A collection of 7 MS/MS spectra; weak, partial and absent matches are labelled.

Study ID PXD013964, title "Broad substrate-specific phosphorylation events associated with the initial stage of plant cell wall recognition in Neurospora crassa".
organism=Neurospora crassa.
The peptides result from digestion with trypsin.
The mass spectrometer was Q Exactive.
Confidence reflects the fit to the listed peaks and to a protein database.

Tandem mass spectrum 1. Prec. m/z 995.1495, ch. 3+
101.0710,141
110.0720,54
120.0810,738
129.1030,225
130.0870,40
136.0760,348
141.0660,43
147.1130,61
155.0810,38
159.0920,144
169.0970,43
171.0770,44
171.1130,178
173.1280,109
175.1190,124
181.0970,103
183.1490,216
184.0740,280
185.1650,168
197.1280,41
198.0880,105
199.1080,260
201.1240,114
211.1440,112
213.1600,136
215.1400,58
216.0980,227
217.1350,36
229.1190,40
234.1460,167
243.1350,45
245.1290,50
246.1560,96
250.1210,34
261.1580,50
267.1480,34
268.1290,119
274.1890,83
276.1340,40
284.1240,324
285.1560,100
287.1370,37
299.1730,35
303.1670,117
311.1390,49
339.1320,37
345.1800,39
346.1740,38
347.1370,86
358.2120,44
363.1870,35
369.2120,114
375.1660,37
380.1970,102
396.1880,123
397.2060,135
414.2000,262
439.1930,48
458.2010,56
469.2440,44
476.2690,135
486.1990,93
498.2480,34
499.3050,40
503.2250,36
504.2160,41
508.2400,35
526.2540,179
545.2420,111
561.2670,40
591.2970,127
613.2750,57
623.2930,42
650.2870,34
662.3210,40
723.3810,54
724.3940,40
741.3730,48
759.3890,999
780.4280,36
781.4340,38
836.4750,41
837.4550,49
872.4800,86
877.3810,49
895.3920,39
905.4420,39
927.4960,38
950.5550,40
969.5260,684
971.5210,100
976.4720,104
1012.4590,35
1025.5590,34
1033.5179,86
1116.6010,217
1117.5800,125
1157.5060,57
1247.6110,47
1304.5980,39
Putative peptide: QSASFFGTSVYFPTSQMFPLPADLESK isolated at M+1
ID confidence: near certain
Annotation: 759.39 -> y7 | 120.08 -> Imm-F | 969.53 -> y9 | 136.08 -> Imm-Y | 284.12 -> PAD internal | 414.20 -> PTSQ internal | 199.11 -> PT internal | 216.10 -> b2 | 129.10 -> y1-H2O | 1116.60 -> y10 | 183.15 -> PL-CO internal | 526.25 -> PADLE internal | 171.11 -> PT-CO internal | 234.15 -> y2 | 101.07 -> a1 | 397.21 -> LPAD internal | 476.27 -> y4 | 591.30 -> y5 | 201.12 -> DL-CO internal | 211.14 -> PL internal | 545.24 -> PTSQM internal | 198.09 -> b2-H2O | 181.10 -> PT-H2O internal | 380.20 -> y7++ | 347.14 -> SQM internal | 872.48 -> y8 | 147.11 -> y1 | 215.14 -> LE-CO internal | 1157.51 -> b11-H2O | 245.13 -> FP internal | 311.14 -> YF internal | 741.37 -> y7-H2O | 1247.61 -> y11 | 243.14 -> LE internal | 358.21 -> FPL internal | 169.10 -> PA internal | 504.22 -> b5-NH3 | 130.09 -> y1-NH3 | 229.12 -> DL internal | 1304.60 -> b12-H2O | 345.18 -> y3-H2O | 895.39 -> b9-H2O | 346.17 -> FPT internal | 287.14 -> b3 | 503.23 -> b5-H2O | 217.14 -> FP-CO internal | 1012.46 -> b10 | 363.19 -> y3 | 650.29 -> b6-H2O

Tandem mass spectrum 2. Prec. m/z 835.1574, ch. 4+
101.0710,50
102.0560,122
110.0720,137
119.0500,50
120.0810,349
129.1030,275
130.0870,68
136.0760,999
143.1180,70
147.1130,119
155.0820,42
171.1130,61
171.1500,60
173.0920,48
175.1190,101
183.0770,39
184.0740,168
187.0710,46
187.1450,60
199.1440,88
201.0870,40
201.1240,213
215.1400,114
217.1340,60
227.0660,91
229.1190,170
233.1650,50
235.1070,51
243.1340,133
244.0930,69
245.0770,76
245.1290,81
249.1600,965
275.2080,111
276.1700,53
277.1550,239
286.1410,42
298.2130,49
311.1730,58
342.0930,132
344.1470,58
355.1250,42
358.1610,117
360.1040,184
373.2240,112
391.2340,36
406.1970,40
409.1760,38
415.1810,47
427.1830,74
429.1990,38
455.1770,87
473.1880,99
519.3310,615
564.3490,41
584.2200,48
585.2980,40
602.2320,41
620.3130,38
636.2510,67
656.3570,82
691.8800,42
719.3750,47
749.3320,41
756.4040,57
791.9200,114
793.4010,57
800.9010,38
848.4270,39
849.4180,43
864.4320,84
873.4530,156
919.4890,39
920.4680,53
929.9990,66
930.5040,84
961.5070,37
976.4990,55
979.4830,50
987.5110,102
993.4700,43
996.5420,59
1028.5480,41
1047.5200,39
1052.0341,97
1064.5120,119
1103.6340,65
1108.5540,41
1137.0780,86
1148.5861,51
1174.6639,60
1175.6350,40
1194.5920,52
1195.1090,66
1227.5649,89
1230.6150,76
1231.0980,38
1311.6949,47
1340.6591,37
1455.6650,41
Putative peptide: YIEDDLEADGLEDLYAEAHAAIREDPFKK isolated at M+1
ID confidence: near certain
Annotation: 136.08 -> Imm-Y | 249.16 -> a2 | 519.33 -> y4 | 120.08 -> Imm-F | 129.10 -> y1-H2O | 277.16 -> b2 | 201.12 -> DL-CO internal | 360.10 -> EDD internal | 229.12 -> DL internal | 873.45 -> y15++ | 110.07 -> Imm-H | 243.13 -> IE internal | 342.09 -> EDD-H2O internal | 102.06 -> Imm-E | 147.11 -> y1 | 358.16 -> IED internal | 791.92 -> y14++ | 215.14 -> IE-CO internal | 373.22 -> PFK internal | 275.21 -> y2 | 987.51 -> y17++ | 473.19 -> IEDD internal | 1052.03 -> y18++ | 227.07 -> ED-H2O internal | 1137.08 -> y20++ | 930.50 -> y16++ M+1 | 864.43 -> y15-H2O++ | 656.36 -> y11++ | 245.13 -> PF internal | 245.08 -> ED internal | 143.12 -> GL-CO internal | 244.09 -> ADG internal | 130.09 -> y1-NH3 | 636.25 -> b5 | 930.00 -> y16++ | 1103.63 -> y9 | 171.11 -> GL internal | 1174.66 -> y10 | 217.13 -> PF-CO internal | 344.15 -> DDL internal | 756.40 -> y13++ | 276.17 -> FK internal | 1194.59 -> y21++ | 235.11 -> YA internal | 173.09 -> EA-CO internal | 415.18 -> DGLE internal | 1311.69 -> y11 | 187.07 -> AD internal | 691.88 -> y12++ | 286.14 -> DGL internal | 749.33 -> b6 | 1108.55 -> y19++ | 201.09 -> EA internal | 406.20 -> b3 | 183.08 -> EA-H2O internal | 919.49 -> y7 | 429.20 -> DLEA internal

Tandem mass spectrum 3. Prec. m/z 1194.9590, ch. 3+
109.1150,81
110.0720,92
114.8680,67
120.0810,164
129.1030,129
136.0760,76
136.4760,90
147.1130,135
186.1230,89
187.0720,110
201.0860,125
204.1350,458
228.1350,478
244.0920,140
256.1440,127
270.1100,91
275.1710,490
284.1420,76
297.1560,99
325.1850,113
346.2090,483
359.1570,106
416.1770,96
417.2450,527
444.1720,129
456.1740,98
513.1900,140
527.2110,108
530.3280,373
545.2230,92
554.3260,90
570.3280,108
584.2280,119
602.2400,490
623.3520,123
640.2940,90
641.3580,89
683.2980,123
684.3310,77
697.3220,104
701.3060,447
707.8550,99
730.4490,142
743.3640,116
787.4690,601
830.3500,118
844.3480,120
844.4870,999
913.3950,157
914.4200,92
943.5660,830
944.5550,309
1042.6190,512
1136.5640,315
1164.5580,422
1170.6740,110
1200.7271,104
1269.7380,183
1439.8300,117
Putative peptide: AGDAESAVETIEQLAATDAGEIGIVQVVGGTVLAAAGK isolated at M+1
ID confidence: near certain
Annotation: 844.49 -> y10 | 943.57 -> y11 | 787.47 -> y9 | 417.25 -> y5 | 1042.62 -> y12 | 602.24 -> b7 | 275.17 -> y3 | 346.21 -> y4 | 228.14 -> VQ internal | 204.14 -> y2 | 701.31 -> b8 | 530.33 -> y6 | 1269.74 -> y14 | 913.40 -> b10-H2O | 730.45 -> y8 | 513.19 -> b6-H2O | 244.09 -> b3 | 147.11 -> y1 | 444.17 -> b5 | 129.10 -> y1-H2O | 201.09 -> AE internal | 683.30 -> b8-H2O | 584.23 -> b7-H2O | 830.35 -> b9 | 1439.83 -> y16 | 1170.67 -> y13 | 187.07 -> DA internal | 359.16 -> AESA internal | 416.18 -> a5 | 186.12 -> y2-H2O

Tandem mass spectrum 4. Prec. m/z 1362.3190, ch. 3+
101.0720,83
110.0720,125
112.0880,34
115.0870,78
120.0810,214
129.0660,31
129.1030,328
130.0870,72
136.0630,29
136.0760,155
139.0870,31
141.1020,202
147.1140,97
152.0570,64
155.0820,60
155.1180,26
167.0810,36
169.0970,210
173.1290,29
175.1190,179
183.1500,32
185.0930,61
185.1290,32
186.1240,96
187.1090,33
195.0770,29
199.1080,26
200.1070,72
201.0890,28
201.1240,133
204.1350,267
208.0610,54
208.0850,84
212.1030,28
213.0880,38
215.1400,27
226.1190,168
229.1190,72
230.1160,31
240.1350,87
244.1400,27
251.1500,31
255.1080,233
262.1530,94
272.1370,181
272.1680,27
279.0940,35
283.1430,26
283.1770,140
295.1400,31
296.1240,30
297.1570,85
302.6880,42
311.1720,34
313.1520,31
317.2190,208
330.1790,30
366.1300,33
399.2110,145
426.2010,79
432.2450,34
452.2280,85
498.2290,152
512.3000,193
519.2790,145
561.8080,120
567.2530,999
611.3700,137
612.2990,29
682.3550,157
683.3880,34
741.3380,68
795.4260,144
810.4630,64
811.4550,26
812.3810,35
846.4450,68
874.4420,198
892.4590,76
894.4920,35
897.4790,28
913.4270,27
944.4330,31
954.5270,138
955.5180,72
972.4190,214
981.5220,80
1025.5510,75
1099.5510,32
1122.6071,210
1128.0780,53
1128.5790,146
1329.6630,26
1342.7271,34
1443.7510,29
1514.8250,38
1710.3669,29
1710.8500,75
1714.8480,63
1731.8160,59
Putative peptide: DRPES(+79.97)PPLPQAETETTPGKEEAEATTLFSVLYSDIGK isolated at M+1
ID confidence: near certain
Annotation: 567.25 -> b5-H3PO4 | 129.10 -> y1-H2O | 204.14 -> y2 | 255.11 -> b2-NH3 | 972.42 -> b8 | 120.08 -> Imm-F | 317.22 -> y3 | 874.44 -> b8-H3PO4 | 272.14 -> b2 | 226.12 -> PQ internal | 136.08 -> Imm-Y | 498.23 -> b4 | 1128.58 -> y10 | 519.28 -> y5 | 795.43 -> y7 | 283.18 -> PGK internal | 201.12 -> DI-CO internal | 147.11 -> y1 | 186.12 -> y2-H2O | 297.16 -> PQA internal | 101.07 -> Imm-Q | 981.52 -> y9 | 426.20 -> PQAE internal | 130.09 -> y1-NH3 | 229.12 -> DI internal | 155.08 -> PG internal | 1731.82 -> b16-H3PO4 | 1128.08 -> y21++ | 1514.83 -> y14 | 894.49 -> y8 | 112.09 -> Imm-R-NH3 | 432.25 -> y4 | 1342.73 -> y12 | 366.13 -> YSD internal | 187.11 -> y2-NH3 | 1099.55 -> b10-H3PO4 | 1710.37 -> y32++ | 612.30 -> PGKEEA internal | 1443.75 -> y13 | 201.09 -> AE internal | 244.14 -> a2 | 215.14 -> TL internal | 199.11 -> TP internal

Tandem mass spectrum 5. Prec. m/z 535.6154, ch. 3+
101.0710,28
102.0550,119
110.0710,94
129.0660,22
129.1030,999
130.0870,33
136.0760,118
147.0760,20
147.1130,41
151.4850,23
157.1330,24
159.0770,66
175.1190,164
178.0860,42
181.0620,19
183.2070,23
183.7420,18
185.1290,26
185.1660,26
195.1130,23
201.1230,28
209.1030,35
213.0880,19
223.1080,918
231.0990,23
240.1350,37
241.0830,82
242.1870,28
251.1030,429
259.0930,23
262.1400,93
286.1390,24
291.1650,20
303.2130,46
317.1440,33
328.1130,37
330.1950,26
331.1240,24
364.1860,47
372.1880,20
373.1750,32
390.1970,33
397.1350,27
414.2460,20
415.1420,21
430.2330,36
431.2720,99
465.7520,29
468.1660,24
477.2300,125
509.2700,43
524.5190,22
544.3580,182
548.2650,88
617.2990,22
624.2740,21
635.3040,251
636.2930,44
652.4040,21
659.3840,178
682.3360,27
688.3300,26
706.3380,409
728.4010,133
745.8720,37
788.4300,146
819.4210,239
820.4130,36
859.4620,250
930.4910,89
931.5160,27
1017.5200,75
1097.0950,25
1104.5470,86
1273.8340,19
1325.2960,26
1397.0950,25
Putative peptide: LKEESSAAEDLQKR isolated at M+1
ID confidence: near certain
Annotation: 859.46 -> y7 | 544.36 -> y4 | 659.38 -> y5 | 175.12 -> y1 | 788.43 -> y6 | 102.06 -> Imm-E | 431.27 -> y3 | 930.49 -> y8 | 1104.55 -> y10 | 1017.52 -> y9 | 364.19 -> b7-H2O++ | 303.21 -> y2 | 509.27 -> y9++ | 745.87 -> y13++ | 430.23 -> y7++ | 317.14 -> SSAA internal | 465.75 -> y8++ | 242.19 -> b2 | 101.07 -> Imm-Q | 330.20 -> y5++ | 617.30 -> y11++ | 414.25 -> y3-NH3

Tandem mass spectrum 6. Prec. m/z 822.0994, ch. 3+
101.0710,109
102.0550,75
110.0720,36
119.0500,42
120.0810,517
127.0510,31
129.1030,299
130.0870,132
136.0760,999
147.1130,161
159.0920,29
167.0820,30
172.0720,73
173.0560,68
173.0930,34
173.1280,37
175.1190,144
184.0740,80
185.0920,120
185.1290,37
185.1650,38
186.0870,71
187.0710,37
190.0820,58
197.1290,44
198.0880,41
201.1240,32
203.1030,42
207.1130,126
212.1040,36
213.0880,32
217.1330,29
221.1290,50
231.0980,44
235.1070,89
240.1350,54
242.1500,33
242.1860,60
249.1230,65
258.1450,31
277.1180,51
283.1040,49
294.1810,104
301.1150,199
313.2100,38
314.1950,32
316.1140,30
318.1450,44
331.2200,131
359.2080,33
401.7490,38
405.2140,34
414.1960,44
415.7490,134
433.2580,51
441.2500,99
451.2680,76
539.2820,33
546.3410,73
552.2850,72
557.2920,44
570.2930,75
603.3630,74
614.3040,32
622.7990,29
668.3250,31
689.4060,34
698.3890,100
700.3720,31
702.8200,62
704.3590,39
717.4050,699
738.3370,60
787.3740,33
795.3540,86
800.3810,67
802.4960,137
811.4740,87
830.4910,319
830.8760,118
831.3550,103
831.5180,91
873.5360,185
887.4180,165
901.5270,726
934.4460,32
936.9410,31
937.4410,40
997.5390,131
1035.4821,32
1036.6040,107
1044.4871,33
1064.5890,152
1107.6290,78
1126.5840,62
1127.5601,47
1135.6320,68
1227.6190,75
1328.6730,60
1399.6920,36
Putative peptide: RLYIGNLAYATTEGELKEFFK isolated at M+1
ID confidence: near certain
Annotation: 136.08 -> Imm-Y | 901.53 -> b8 | 717.41 -> b6 | 120.08 -> Imm-F | 830.49 -> b7 | 129.10 -> y1-H2O | 873.54 -> a8 | 147.11 -> y1 | 1064.59 -> b9 | 802.50 -> a7 | 415.75 -> b7++ | 130.09 -> y1-NH3 | 997.54 -> y8 | 207.11 -> AY-CO internal | 185.09 -> TT-H2O internal | 294.18 -> y2 | 698.39 -> y5 | 441.25 -> y3 | 235.11 -> AY internal | 811.47 -> y6 | 1107.63 -> a10 | 451.27 -> b8++ | 1227.62 -> y10 | 102.06 -> Imm-E | 570.29 -> y4 | 603.36 -> b5 | 172.07 -> GN internal | 546.34 -> b4 | 552.29 -> y4-H2O | 1135.63 -> b10 | 249.12 -> EF-CO internal | 1126.58 -> y9 | 1328.67 -> y11 | 242.19 -> LK internal | 240.14 -> KE-H2O internal | 433.26 -> b3 | 277.12 -> EF internal | 221.13 -> y3++ | 231.10 -> TE internal | 203.10 -> TT internal | 185.13 -> LA internal | 187.07 -> EG internal | 689.41 -> a6 | 173.09 -> AT internal | 405.21 -> KEF internal | 359.21 -> b6++ | 213.09 -> TE-H2O internal | 258.15 -> KE internal | 316.11 -> EGE internal | 217.13 -> b3++

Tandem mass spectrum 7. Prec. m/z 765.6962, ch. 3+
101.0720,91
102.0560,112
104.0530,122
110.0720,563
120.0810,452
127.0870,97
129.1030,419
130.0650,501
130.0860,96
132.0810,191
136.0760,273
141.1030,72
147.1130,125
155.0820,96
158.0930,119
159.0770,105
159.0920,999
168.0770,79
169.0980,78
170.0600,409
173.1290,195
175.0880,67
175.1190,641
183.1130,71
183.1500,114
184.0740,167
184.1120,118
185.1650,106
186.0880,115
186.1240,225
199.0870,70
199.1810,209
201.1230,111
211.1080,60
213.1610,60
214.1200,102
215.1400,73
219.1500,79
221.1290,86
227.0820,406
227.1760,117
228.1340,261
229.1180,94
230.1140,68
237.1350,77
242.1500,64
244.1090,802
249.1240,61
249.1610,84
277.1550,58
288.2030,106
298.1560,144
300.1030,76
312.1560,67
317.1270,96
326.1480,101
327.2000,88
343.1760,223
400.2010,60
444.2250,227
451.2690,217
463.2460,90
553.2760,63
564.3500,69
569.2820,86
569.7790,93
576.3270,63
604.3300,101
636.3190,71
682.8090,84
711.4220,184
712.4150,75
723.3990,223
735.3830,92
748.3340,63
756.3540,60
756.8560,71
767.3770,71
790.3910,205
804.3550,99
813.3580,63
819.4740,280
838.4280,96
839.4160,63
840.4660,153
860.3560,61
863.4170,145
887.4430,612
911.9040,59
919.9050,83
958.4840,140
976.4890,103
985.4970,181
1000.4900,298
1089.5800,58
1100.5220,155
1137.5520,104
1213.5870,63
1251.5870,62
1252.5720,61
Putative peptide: WGVINVEDENHC(+57.02)EFIYLR isolated at M+2
ID confidence: toss-up
Other contenders: WGVIN(+0.98)VEDENHC(+57.02)EFIYLR isolated at M+1 - long shot; WGVINVEDEN(+0.98)HC(+57.02)EFIYLR isolated at M+1 - long shot
The extra dalton could be deamidation or an isotope peak.
Annotation (first sequence): 159.09 -> Imm-W | 244.11 -> b2 | 175.12 -> y1 | 110.07 -> Imm-H | 120.08 -> Imm-F | 1000.49 -> y7 | 136.08 -> Imm-Y | 343.18 -> b3 | 451.27 -> y3 | 711.42 -> y5 | 840.47 -> y6 | 158.09 -> y1-NH3 | 102.06 -> Imm-E | 288.20 -> y2 | 1137.55 -> y8 | 804.36 -> y12-NH3++ | 569.78 -> y8++ M+1 | 327.20 -> VIN internal | 569.28 -> y8++ | 564.35 -> y4 | 553.28 -> b5-NH3 | 748.33 -> y11++ | 1251.59 -> y9